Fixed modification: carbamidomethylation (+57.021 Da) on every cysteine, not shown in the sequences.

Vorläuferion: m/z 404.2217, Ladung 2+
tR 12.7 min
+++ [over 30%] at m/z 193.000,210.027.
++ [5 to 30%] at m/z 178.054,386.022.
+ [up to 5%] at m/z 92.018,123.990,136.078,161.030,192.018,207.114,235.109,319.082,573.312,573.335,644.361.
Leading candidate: YAGEVIR 0.90
Monoisotopic mass: 806.4287 Da; Mass error: +0.2 ppm; Source protein: Large ribosomal subunit protein uL6 (rplF, A0ABM9GR88); Species: Streptomyces globisporus; Precursor neutral mass: 806.429 Da
Fragment matches:
| m/z | ion |
|---|---|
| 136.078 | imm Y |
| 207.114 | a2 |
| 235.109 | b2 |
| 573.335 | y5 |
| 644.361 | y6 |

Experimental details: Taxon: Streptomyces globisporus. Conditions of this sample: material: mycelium; setting: rhizosphere isolate of wild medicinal plants; medium: ISP-4 broth; time: 3 days growth; extract: intracellular proteins, tryptic digest. The digesting enzyme was trypsin. Spectra from TripleTOF 5600.